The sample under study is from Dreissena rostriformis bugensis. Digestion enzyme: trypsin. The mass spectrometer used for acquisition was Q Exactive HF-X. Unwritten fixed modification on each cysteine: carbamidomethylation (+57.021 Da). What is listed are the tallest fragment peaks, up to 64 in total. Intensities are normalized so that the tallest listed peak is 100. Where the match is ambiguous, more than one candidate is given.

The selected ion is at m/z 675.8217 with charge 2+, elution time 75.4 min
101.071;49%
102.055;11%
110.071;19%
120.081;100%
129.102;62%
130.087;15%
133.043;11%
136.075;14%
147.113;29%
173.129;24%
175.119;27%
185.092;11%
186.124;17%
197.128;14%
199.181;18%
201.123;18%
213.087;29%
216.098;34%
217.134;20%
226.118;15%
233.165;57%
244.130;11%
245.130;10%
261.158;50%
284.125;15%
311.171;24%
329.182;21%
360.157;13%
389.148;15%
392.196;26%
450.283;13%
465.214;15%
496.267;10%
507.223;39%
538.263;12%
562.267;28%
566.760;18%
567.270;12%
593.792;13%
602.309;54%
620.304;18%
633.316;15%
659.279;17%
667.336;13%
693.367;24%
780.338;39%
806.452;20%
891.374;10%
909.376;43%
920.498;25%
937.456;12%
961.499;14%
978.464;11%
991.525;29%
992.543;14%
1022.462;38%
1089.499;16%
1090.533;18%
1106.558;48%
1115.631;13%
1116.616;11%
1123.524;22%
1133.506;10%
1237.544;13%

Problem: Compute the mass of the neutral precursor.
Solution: Neutral mass: 1349.629 Da; formula: (m/z − 1.00728) × 2.

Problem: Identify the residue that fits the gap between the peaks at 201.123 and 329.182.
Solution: The spacing of 128.059 matches glutamine (Q), whose residue mass is 128.059.

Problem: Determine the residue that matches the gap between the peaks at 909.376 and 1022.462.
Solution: The peaks are 113.086 apart, matching leucine or isoleucine (L/I) with residue mass 113.084.

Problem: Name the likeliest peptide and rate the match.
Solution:
- LSQLECIDMNK (99%)

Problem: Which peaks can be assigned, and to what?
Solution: 147.113 y1; 261.158 y2; 392.196 y3; 507.223 y4; 620.304 y5; 780.338 y6; 909.376 y7; 1022.462 y8; 1237.544 y10; 201.123 b2; 329.182 b3; 129.102 y1-H2O; 130.087 y1-NH3; 244.130 y2-NH3; 891.374 y7-H2O; 1133.506 y9-NH3; 566.760 y9-H2O 2+; 311.171 b3-H2O; 173.129 a2; 389.148 internal CID; 101.071 imm(Q); 102.055 imm(E); 133.043 imm(C(cam))
Looks chimeric with: FPDANLNEFRK (2+), giving 245.130 b2; 360.157 b3; 450.283 y3; 693.367 y5; 806.452 y6; 920.498 y7; 991.525 y8; 1106.558 y9